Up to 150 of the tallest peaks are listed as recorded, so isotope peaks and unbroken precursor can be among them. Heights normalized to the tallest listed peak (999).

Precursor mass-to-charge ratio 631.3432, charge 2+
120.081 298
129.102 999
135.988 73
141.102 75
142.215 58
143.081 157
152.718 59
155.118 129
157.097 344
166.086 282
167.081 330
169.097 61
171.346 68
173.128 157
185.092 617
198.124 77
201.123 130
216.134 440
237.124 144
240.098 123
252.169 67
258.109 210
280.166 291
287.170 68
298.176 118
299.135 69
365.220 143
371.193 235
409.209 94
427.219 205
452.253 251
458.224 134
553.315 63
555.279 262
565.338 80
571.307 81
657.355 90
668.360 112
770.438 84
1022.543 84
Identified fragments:
166.086  y1
237.124  y2
365.220  y3
452.253  y4
565.338  y5
1022.543  y9
143.081  b2
120.081  imm(F)
Candidate: AAPSIEQISKAF
Confidence: 99%
Formula: C57H92N14O18
Calculated monoisotopic mass: 1260.6714 Da
Error: +0.4 ppm
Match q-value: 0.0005
Termini: one end was not made by the enzyme
Stretches of unproven order: S4-Q7

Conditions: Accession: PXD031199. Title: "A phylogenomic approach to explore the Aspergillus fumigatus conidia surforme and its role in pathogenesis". Sample conditions: material: conidial surface peptides (trypsin shaving); medium: potato dextrose agar. Cleaved with trypsin. Instrument | Q Exactive HF.